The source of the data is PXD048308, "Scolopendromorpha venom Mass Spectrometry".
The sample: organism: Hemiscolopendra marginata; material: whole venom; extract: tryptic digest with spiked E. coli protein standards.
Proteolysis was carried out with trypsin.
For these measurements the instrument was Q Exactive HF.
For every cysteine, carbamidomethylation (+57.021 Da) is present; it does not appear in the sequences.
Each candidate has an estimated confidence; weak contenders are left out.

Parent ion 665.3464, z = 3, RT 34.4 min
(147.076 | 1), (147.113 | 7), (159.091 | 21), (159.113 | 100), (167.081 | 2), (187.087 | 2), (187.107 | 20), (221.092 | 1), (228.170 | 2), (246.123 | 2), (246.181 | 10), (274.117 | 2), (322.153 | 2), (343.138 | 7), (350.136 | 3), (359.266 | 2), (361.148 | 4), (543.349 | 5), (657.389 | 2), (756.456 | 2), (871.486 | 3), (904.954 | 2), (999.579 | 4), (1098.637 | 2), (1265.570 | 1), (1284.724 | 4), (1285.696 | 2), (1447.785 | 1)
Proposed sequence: SVSSWYGEVKDVNPSIVK (prob. 0.99)
Calculated monoisotopic mass: 1993.0157 Da
Error: +0.9 ppm
Intensity explained: 94%
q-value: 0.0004
Measured neutral mass: 1993.017 Da
Ion assignments:
a2+: 159.113
imm W: 159.091
b2+: 187.107
y2+: 246.181
int(SSW-H2O): 343.138
y1+: 147.113
y5+: 543.349
y12+: 1284.724
y9+: 999.579
int(SSW): 361.148
y8+: 871.486
int(YGE): 350.136
y6+: 657.389
int(SW): 274.117
y10+: 1098.637
y2-H2O+: 228.170
int(SW-CO): 246.123
y3+: 359.266
y7+: 756.456
int(YG): 221.092
y13+: 1447.785